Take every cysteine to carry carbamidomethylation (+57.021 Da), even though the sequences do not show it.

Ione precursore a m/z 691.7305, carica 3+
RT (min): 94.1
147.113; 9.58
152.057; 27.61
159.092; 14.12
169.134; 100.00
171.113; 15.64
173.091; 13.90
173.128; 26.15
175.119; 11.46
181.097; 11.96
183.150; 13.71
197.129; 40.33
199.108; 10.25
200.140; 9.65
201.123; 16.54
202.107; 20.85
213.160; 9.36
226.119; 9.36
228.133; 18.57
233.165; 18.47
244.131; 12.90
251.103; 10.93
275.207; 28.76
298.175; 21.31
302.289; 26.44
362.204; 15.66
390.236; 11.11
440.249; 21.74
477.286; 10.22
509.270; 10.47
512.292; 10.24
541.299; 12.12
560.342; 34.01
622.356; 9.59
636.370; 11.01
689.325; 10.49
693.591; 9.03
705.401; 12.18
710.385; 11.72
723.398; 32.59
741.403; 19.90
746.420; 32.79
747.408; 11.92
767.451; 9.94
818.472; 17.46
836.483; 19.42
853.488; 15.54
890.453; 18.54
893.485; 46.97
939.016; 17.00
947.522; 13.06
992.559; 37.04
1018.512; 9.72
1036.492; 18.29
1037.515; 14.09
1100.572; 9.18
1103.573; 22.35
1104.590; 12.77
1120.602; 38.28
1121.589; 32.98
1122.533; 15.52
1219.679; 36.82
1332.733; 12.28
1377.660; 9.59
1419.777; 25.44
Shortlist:
  PVTAATLSIVQVFWGLDKK: high
Mods: none
Molecular formula: C98H157N23O26
Calculated mass: 2072.1670 Da
Backbone bonds with an ion: 15 of 18
Cleavage: one end was not made by the enzyme
Peak annotations:
m/z 147.113: y1
m/z 159.092: immonium W
m/z 169.134: a2
m/z 171.113: int GL
m/z 173.091: int TA
m/z 173.128: int VT-CO
m/z 197.129: b2
m/z 200.140: int VQ-CO
m/z 201.123: int VT
m/z 213.160: int IV
m/z 228.133: int VQ
m/z 275.207: y2
m/z 298.175: b3
m/z 390.236: y3
m/z 440.249: b5
m/z 541.299: b6
m/z 560.342: y5
m/z 636.370: b7-H2O
m/z 723.398: b8-H2O
m/z 741.403: b8
m/z 746.420: y6
m/z 836.483: b9-H2O
m/z 893.485: y7
m/z 939.016: y17++
m/z 992.559: y8
m/z 1103.573: y9-NH3
m/z 1120.602: y9
m/z 1219.679: y10
m/z 1419.777: y12

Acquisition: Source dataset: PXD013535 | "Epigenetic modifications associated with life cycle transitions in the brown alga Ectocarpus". Taxon: Ectocarpus siliculosus. Sample details: strain: Ec32; material: histones from isolated nuclei; extract: acid-extracted histones, SDS-PAGE gel band, protease digest. Proteolysis was carried out with trypsin. MS2 spectra: HCD, acquired on Q Exactive HF-X.